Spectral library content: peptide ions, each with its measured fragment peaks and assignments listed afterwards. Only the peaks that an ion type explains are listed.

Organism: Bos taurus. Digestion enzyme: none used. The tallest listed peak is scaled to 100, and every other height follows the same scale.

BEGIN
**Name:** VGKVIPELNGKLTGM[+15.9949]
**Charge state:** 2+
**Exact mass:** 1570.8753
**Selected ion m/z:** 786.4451
# MZ | Rel. Int. | Annotation
129.102 | 10 | a2
166.053 | 1 | y1
186.123 | 6 | int. GK
213.159 | 1 | int. VI
223.074 | 1 | y2
285.191 | 11 | b3
324.121 | 2 | y3
341.253 | 2 | int. KVI
356.264 | 2 | a4
366.248 | 7 | b4-H2O
384.259 | 29 | b4
398.274 | 8 | int. GKVI
469.348 | 9 | a5
497.343 | 37 | b5
565.301 | 1 | y5
622.320 | 4 | y6
639.344 | 6 | int. PELNGK
723.439 | 2 | b7
736.362 | 3 | y7
736.909 | 1 | y14++
849.446 | 3 | y8
978.487 | 2 | y9
1011.543 | 18 | y10-CH4SO
1057.534 | 3 | y10-H2O
1075.541 | 100 | y10
1124.627 | 4 | y11-CH4SO
1135.677 | 2 | b11
1171.610 | 1 | y11-NH3
1188.625 | 19 | y11
1248.769 | 2 | b12
1287.695 | 6 | y12
1349.809 | 3 | b13
1415.790 | 3 | y13
1571.876 | 59 | parent
END
Certainty: very high

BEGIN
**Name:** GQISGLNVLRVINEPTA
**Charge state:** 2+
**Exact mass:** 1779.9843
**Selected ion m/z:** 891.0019
# MZ | Rel. Int. | Annotation
169.060 | 4 | b2-NH3
171.113 | 7 | int. GL
186.087 | 35 | b2
191.102 | 9 | y2
199.107 | 13 | int. PT
216.097 | 5 | int. NE-CO
244.092 | 9 | int. NE
270.145 | 6 | y3-H2O
288.154 | 100 | y3
299.171 | 10 | b3
341.144 | 5 | int. NEP
556.304 | 7 | b6
899.493 | 18 | y8
1012.577 | 28 | y9
1038.603 | 10 | b10
1137.665 | 21 | b11
1225.690 | 35 | y11
1250.759 | 47 | b12
1364.796 | 48 | b13
1395.789 | 27 | y13
1465.838 | 16 | a14
1482.821 | 48 | y14
1493.850 | 46 | b14
END
Certainty: very high

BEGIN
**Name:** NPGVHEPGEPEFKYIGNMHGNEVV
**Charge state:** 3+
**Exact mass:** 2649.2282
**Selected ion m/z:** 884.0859
# MZ | Rel. Int. | Annotation
110.071 | 4 | immonium H
120.080 | 4 | immonium F
212.102 | 8 | b2
227.102 | 3 | int. EP
267.108 | 4 | int. HE
269.123 | 5 | b3
276.169 | 3 | int. FK
340.196 | 3 | a4
368.191 | 5 | b4
505.250 | 6 | b5
520.249 | 4 | int. PGVHE
634.292 | 13 | b6
654.316 | 4 | y6
813.715 | 3 | y22+++
847.909 | 5 | b15++
878.077 | 3 | parent-H2O+++
899.400 | 3 | y8
900.385 | 5 | b9-NH3
917.408 | 19 | b9
956.421 | 19 | y9
1069.502 | 13 | y10
1143.504 | 21 | b11
1232.563 | 22 | y11
1290.568 | 11 | b12
1360.665 | 6 | y12
1418.660 | 3 | b13
1507.722 | 4 | y13
1581.727 | 15 | b14
1733.813 | 20 | y15
1865.878 | 3 | b17
1998.917 | 3 | y18-H2O
2016.941 | 39 | y18
2127.966 | 5 | y19-H2O
2133.977 | 7 | b19
2145.986 | 7 | y19
2283.041 | 34 | y20
2305.048 | 10 | b21
2406.076 | 13 | a22
2416.063 | 26 | b22-H2O
2434.075 | 64 | b22
2439.130 | 5 | y22
2440.139 | 8 | y22 iso1
2505.159 | 16 | a23
2516.124 | 12 | b23-NH3
2533.140 | 30 | b23
2536.181 | 19 | y23
2650.223 | 100 | parent
END
Certainty: very high

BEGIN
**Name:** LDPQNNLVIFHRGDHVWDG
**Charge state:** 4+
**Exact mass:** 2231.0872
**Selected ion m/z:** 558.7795
# MZ | Rel. Int. | Annotation
159.091 | 5 | immonium W
191.066 | 2 | y2
201.123 | 10 | a2
226.118 | 4 | int. PQ
229.118 | 12 | b2
302.112 | 2 | int. WD
340.160 | 2 | int. PQN
377.144 | 6 | y3
454.202 | 8 | int. PQNN
539.741 | 2 | y9++
550.260 | 1 | b5-H2O
567.287 | 6 | int. PQNNL
568.275 | 2 | b5
665.287 | 3 | b6-NH3
666.355 | 3 | int. PQNNLV
682.312 | 13 | b6
778.372 | 2 | b7-NH3
795.400 | 6 | b7
881.424 | 1 | y15-NH3++
1078.472 | 2 | y9
1225.550 | 19 | y10
1338.630 | 47 | y11
1437.698 | 48 | y12
1550.783 | 8 | y13
1664.826 | 3 | y14
1778.866 | 15 | y15
1889.901 | 5 | y16-NH3
1906.927 | 8 | y16
1985.951 | 5 | y17-H2O
1986.954 | 19 | y17-NH3
2003.977 | 100 | y17
2118.997 | 6 | y18
END
Certainty: very high

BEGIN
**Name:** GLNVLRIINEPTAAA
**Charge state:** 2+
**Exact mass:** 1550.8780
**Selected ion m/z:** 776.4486
# MZ | Rel. Int. | Annotation
143.081 | 4 | y2-H2O
143.118 | 3 | a2
161.092 | 4 | y2
171.112 | 5 | b2
181.097 | 7 | int. PT-H2O
199.107 | 6 | int. PT
232.129 | 3 | y3
244.092 | 5 | int. NE
252.133 | 4 | int. PTA-H2O
270.144 | 5 | int. PTA
341.181 | 5 | int. PTAA
384.223 | 6 | b4
430.229 | 23 | y5
561.834 | 9 | b10++
651.879 | 3 | b12-H2O++
652.377 | 8 | b12-NH3++
653.409 | 8 | b6
660.882 | 4 | b12++
687.396 | 5 | b13-H2O++
696.402 | 8 | b13++
731.928 | 4 | b14++
766.489 | 5 | b7
851.581 | 5 | a8
879.576 | 35 | b8
993.617 | 25 | b9
1094.661 | 7 | a10
1122.658 | 100 | b10
1320.762 | 17 | b12
END
Certainty: very high